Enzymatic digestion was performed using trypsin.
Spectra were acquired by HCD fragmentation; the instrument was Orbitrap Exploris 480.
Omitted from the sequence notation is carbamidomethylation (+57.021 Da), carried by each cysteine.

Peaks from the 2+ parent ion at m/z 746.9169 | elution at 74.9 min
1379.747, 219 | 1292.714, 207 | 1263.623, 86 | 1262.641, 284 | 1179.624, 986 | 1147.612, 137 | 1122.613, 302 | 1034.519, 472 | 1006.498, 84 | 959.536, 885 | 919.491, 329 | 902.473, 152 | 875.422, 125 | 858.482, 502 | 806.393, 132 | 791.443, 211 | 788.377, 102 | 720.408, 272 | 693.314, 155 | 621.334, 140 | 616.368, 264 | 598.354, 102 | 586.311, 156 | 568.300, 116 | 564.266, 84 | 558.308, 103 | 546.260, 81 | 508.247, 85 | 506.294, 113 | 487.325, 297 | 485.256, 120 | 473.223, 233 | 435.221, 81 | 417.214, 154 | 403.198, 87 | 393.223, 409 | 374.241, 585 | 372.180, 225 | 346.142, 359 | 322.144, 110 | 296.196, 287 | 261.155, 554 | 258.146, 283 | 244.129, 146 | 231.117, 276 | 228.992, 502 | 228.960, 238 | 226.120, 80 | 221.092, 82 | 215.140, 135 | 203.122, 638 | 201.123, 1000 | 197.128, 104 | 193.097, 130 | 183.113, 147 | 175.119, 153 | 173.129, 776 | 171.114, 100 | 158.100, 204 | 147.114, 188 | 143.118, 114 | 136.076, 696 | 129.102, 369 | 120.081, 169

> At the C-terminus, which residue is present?
K (lysine).

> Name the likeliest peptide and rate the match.
LSLGYTLEEILNK
Reliability: 0.99

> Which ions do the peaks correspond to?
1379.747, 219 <y12+> | 1292.714, 207 <y11+> | 1263.623, 86 <n/a> | 1262.641, 284 <n/a> | 1179.624, 986 <y10+> | 1147.612, 137 <n/a> | 1122.613, 302 <y9+> | 1034.519, 472 <n/a> | 1006.498, 84 <b9+> | 959.536, 885 <y8+> | 919.491, 329 <n/a> | 902.473, 152 <n/a> | 875.422, 125 <n/a> | 858.482, 502 <y7+> | 806.393, 132 <n/a> | 791.443, 211 <n/a> | 788.377, 102 <n/a> | 720.408, 272 <n/a> | 693.314, 155 <n/a> | 621.334, 140 <n/a> | 616.368, 264 <y5+> | 598.354, 102 <y5-H2O+> | 586.311, 156 <n/a> | 568.300, 116 <n/a> | 564.266, 84 <n/a> | 558.308, 103 <n/a> | 546.260, 81 <n/a> | 508.247, 85 <n/a> | 506.294, 113 <n/a> | 487.325, 297 <y4+> | 485.256, 120 <n/a> | 473.223, 233 <TLEE internal> | 435.221, 81 <LGYT internal> | 417.214, 154 <n/a> | 403.198, 87 <n/a> | 393.223, 409 <n/a> | 374.241, 585 <y3+> | 372.180, 225 <LEE internal> | 346.142, 359 <n/a> | 322.144, 110 <n/a> | 296.196, 287 <b3-H2O+> | 261.155, 554 <y2+> | 258.146, 283 <SLG internal> | 244.129, 146 <y2-NH3+> | 231.117, 276 <n/a> | 228.992, 502 <n/a> | 228.960, 238 <n/a> | 226.120, 80 <n/a> | 221.092, 82 <GY internal> | 215.140, 135 <TL internal> | 203.122, 638 <n/a> | 201.123, 1000 <b2+> | 197.128, 104 <TL-H2O internal> | 193.097, 130 <GY-CO internal> | 183.113, 147 <b2-H2O+> | 175.119, 153 <n/a> | 173.129, 776 <a2+> | 171.114, 100 <LG internal> | 158.100, 204 <n/a> | 147.114, 188 <y1+> | 143.118, 114 <LG-CO internal> | 136.076, 696 <immonium Y> | 129.102, 369 <y1-H2O+> | 120.081, 169 <n/a>

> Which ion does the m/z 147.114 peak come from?
The m/z 147.114 peak is y1+, meaning the last residue (K), charge 1+.

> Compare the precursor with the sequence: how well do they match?
Compared with the calculated m/z (746.9165), the error amounts to +0.5 ppm.